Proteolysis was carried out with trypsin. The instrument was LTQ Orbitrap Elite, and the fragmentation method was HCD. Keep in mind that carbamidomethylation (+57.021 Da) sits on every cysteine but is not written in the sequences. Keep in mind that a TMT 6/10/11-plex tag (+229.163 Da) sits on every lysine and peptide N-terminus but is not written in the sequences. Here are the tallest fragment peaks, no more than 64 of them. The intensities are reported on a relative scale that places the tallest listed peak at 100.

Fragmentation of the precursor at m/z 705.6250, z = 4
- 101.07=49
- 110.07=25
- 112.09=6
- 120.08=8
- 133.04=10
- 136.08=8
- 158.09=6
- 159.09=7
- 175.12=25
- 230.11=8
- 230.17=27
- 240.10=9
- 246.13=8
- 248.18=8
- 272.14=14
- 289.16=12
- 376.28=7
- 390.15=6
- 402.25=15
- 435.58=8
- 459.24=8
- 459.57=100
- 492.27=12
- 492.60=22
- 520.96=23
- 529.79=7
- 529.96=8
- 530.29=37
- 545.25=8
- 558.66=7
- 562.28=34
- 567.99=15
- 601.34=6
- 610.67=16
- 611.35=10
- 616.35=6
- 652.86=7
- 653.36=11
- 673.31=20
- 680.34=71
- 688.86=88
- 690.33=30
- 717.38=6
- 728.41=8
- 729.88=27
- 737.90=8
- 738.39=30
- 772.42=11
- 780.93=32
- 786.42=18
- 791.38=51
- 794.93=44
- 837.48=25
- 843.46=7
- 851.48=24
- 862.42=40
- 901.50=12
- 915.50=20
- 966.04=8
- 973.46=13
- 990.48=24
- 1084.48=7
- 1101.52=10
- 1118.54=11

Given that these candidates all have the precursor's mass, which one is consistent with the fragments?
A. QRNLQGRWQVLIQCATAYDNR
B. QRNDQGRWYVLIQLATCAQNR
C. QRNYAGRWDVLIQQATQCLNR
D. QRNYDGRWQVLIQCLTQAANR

Answer: C
Matched b and y ions: 2 for A, 2 for B, 20 for C and 2 for D.

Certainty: firm
Peak labels: Imm-Q at 101.07, Imm-R-17 at 112.09, Imm-C(cam) at 133.04, Imm-Y at 136.08, y1-17 at 158.09, Imm-W at 159.09, y1 at 175.12, int TQ at 230.11, intact tag at 230.17, y2-17 at 272.14, y2 at 289.16, int TQC at 390.15, y3 at 402.25, b9(3+) at 459.57, b10(3+) at 492.60, b7-17(2+) at 529.79, b11(3+) at 530.29, y4-17 at 545.25, y4 at 562.28, b12(3+) at 567.99, b13(3+) at 610.67, b3-17 at 611.35, b14(3+) at 653.36, y5-17 at 673.31, b9-17(2+) at 680.34, b9(2+) at 688.86, y5 at 690.33, b10-17(2+) at 729.88, b10(2+) at 738.39, b11-17(2+) at 786.42, y6 at 791.38, b11(2+) at 794.93, b12(2+) at 851.48, y7 at 862.42, b13(2+) at 915.50, y8-17 at 973.46, y8 at 990.48, y9-17 at 1101.52, y9 at 1118.54